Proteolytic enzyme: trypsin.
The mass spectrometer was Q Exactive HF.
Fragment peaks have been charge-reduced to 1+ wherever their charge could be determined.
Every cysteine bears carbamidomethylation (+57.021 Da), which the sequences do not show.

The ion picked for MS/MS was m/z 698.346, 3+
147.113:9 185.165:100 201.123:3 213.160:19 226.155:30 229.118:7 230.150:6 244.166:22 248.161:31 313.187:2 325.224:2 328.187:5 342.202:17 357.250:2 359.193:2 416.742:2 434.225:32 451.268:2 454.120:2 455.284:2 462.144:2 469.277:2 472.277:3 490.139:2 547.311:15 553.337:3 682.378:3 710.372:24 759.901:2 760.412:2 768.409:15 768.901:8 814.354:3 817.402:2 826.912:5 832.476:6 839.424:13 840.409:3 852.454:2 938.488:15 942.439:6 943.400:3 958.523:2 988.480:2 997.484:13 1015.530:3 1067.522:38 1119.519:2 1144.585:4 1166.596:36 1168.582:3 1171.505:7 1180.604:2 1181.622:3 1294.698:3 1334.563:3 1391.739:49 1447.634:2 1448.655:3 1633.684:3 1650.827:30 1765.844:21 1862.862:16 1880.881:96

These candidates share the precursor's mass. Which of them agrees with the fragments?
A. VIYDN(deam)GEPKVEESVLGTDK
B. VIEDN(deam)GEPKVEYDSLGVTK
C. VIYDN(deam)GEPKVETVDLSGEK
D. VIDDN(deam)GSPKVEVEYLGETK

Final answer: D, VIDDN(deam)GSPKVEVEYLGETK. Matches among the b and y ions: 4 for A, 6 for B, 4 for C and 18 for D.

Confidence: fairly high
Peaks accounted for: 185.165 a2, 1880.881 y17, 1391.739 y12, 1067.522 y9, 1166.596 y10, 434.225 y4, 248.161 y2, 226.155 PK internal, 1650.827 y15, 710.372 y6, 1765.844 y16, 213.160 b2, 1862.862 y17-H2O, 547.311 y5, 768.409 y14++, 938.488 y8, 997.484 y18++, 839.424 y7, 147.113 y1, 229.118 ID internal, 230.150 y2-H2O, 328.187 b3, 682.378 PKVEVE internal, 201.123 ID-CO internal, 553.337 PKVEV internal, 1294.698 y11, 359.193 y3-H2O, 325.224 PKV internal, 817.402 y15-NH3++, 988.480 y18-H2O++, 313.187 SPK internal